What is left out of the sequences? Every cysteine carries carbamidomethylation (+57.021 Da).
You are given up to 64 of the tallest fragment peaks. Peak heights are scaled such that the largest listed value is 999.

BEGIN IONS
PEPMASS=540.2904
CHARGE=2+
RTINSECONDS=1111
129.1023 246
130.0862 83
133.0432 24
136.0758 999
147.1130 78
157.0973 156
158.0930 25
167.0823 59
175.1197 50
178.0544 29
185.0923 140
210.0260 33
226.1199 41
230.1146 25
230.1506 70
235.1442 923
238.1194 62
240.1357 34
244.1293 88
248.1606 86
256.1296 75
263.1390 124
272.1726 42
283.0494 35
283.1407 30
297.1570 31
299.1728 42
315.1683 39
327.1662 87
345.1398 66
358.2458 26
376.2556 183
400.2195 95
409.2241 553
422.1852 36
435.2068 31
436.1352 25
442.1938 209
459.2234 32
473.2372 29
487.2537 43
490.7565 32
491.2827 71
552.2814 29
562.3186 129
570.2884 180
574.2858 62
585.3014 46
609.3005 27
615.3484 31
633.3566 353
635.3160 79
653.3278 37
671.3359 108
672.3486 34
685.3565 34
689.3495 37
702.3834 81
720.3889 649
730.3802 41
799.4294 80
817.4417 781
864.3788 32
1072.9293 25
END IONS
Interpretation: VYPSAADKTK - 0.99
Modified residues: none | Matched intensity: 85% | Bond coverage: 9 of 9 | Organism: Homo sapiens
Fragment ions: 129.1023 = y1-H2O, 130.0862 = y1-NH3, 136.0758 = immonium Y, 147.1130 = y1, 157.0973 = PS-CO internal, 167.0823 = PS-H2O internal, 185.0923 = PS internal, 230.1146 = SAA internal, 230.1506 = y2-H2O, 235.1442 = a2, 238.1194 = PSA-H2O internal, 244.1293 = DK internal, 248.1606 = y2, 256.1296 = PSA internal, 263.1390 = b2, 315.1683 = ADK internal, 327.1662 = PSAA internal, 345.1398 = SAAD internal, 358.2458 = y3-H2O, 376.2556 = y3, 400.2195 = y8-H2O(2+), 409.2241 = y8(2+), 442.1938 = PSAAD internal, 490.7565 = y9(2+), 491.2827 = y4, 562.3186 = y5, 570.2884 = PSAADK internal, 615.3484 = y6-H2O, 633.3566 = y6, 702.3834 = y7-H2O, 720.3889 = y7, 799.4294 = y8-H2O, 817.4417 = y8

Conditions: The sample is from Homo sapiens. Spectra were acquired by HCD fragmentation.